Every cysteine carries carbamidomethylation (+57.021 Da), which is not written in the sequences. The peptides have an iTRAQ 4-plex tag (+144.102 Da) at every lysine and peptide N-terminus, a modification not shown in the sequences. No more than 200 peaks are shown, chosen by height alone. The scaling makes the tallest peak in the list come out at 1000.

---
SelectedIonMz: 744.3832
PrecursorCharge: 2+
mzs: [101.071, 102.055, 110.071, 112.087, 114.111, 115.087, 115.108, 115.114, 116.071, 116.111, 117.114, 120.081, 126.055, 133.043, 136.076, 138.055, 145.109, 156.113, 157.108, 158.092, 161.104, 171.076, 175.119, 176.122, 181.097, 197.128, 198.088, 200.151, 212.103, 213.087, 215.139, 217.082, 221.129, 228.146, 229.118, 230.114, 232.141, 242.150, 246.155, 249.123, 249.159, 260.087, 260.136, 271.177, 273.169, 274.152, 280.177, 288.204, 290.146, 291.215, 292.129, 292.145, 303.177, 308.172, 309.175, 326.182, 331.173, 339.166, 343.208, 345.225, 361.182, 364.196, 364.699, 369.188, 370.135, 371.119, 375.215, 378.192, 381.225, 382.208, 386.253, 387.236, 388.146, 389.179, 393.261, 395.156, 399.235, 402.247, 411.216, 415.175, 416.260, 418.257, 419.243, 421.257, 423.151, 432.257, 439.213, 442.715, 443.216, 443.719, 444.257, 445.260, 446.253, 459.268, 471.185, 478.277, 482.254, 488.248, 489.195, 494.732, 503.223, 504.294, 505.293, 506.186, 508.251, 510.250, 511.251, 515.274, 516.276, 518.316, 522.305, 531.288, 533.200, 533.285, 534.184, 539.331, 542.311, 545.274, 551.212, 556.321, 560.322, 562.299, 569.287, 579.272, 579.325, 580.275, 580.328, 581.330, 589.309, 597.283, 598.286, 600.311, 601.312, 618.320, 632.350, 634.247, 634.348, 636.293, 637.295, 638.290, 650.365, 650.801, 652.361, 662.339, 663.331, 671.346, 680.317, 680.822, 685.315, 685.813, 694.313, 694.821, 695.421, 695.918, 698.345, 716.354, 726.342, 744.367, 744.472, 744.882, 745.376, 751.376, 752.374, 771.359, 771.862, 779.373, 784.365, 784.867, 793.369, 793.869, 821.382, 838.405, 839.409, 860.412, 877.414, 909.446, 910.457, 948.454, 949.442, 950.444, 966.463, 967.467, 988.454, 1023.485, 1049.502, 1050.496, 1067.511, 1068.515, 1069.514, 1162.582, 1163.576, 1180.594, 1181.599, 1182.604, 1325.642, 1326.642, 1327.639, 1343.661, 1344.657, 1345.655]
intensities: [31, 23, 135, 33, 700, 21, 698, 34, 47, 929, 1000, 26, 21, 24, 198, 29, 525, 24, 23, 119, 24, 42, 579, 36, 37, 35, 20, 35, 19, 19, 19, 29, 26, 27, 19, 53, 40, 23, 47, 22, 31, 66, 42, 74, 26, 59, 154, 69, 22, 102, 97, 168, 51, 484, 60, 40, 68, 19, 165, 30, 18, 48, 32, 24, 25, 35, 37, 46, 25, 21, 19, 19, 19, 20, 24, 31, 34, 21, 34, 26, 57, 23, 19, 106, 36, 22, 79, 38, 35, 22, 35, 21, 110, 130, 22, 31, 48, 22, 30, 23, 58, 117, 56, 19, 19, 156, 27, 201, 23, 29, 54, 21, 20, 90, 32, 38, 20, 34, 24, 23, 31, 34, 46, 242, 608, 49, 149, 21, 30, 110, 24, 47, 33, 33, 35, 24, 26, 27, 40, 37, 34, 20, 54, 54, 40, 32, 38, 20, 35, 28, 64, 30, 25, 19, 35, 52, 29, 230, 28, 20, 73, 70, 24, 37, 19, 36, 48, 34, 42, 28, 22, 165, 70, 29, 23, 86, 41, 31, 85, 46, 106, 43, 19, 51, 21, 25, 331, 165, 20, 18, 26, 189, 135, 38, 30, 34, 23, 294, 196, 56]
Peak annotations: 175.119 y1 +R, 288.204 y2 +L, 416.260 y3 +Q, 579.325 y4 +Y, 751.376 y6 +GD, 838.405 y7 +S, 966.463 y8 +Q, 1067.511 y9 +T, 1180.594 y10 +I, 308.172 b1 +Y, 421.257 b2 +I, 522.305 b3 +T, 650.365 b4 +Q, 909.446 b7 +SGD, 157.108 y1-H2O, 158.092 y1-NH3, 271.177 y2-NH3, 399.235 y3-NH3, 562.299 y4-NH3, 339.166 y5-NH3(2+), 821.382 y7-NH3, 948.454 y8-H2O, 949.442 y8-NH3, 1049.502 y9-H2O, 1162.582 y10-H2O, 1163.576 y10-NH3, 504.294 b3-H2O, 632.350 b4-H2O, 280.177 a1, 393.261 a2, 197.128 int IT-H2O, 212.103 int TQ-H2O, 215.139 int IT, 230.114 int TQ, 242.150 int QL, 260.087 int SGD, 292.129 int YQ, 388.146 int QSGD, 423.151 int SGDY, 101.071 imm(Q), 112.087 imm(R-NH3), 136.076 imm(Y), 145.109 intact tag, 114.111 reporter ion, 115.108 reporter ion, 115.114 reporter ion, 116.111 reporter ion, 117.114 reporter ion, 176.122 y1 isotope, 309.175 b1 isotope, 505.293 b3-H2O isotope, 580.328 y4 isotope, 581.330 y4 2nd isotope, 752.374 y6 isotope, 839.409 y7 isotope, 910.457 b7 isotope, 950.444 y8-NH3 isotope, 967.467 y8 isotope, 1050.496 y9-H2O isotope, 1068.515 y9 isotope, 1069.514 y9 2nd isotope, 1181.599 y10 isotope, 1182.604 y10 2nd isotope
Best hit: YITQSGDYQLR, probability 99%
Modifications: only the fixed ones
Precursor error: -1.3 ppm
Intensity explained: 59%
Backbone bonds with an ion: 9 of 10
Protein match: AP-1 complex subunit mu-2 (Ap1m2, Q9WVP1)
Residues: 411-421
Species: Mus musculus
Measured neutral mass: 1486.752 Da
Order taken from the database: G6-D7

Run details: Species sampled: Mus musculus. Conditions of this sample: material: sperm; itraq mix: Cmtm4 knockout and wild type. Protein cleavage by trypsin. The instrument used was Q Exactive.